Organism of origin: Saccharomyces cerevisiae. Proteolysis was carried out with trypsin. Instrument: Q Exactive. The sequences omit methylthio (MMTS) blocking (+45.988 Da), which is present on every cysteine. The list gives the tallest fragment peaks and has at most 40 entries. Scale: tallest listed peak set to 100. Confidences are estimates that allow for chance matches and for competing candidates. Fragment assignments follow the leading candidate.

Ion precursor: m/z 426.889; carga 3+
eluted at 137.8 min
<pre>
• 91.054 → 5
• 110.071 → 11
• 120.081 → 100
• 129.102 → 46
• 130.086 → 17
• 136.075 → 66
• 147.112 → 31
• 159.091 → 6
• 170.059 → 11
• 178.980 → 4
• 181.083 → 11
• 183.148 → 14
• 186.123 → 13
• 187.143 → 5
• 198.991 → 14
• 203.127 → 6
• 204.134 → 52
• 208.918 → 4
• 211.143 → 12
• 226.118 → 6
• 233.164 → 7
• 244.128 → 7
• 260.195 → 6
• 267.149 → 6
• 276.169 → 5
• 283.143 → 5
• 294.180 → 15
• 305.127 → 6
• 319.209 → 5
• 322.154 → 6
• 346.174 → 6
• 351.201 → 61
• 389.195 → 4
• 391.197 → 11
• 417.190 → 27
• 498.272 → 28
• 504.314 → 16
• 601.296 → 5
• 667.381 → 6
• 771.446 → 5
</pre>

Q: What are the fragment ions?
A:
147.112: y(1)
204.134: y(2)
351.201: y(3)
498.272: y(4)
244.128: b(2)
391.197: b(3)
129.102: y(1)-H2O
130.086: y(1)-NH3
186.123: y(2)-H2O
226.118: b(2)-H2O
601.296: b(5)-NH3
276.169: KF internal
120.081: imm. F
136.075: imm. Y

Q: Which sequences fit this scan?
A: DKFLNYFFGK
Confidence in the match: 99%

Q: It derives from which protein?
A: Dynamin-related protein DNM1 (DNM1, P54861), residues 604 to 613.

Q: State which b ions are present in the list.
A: b2 and b3.

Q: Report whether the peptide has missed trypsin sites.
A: Count: 1. Location: after K2.

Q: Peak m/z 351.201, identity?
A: The annotation at m/z 351.201 is y(3), which stands for the last 3 residues (FGK), charge 1+.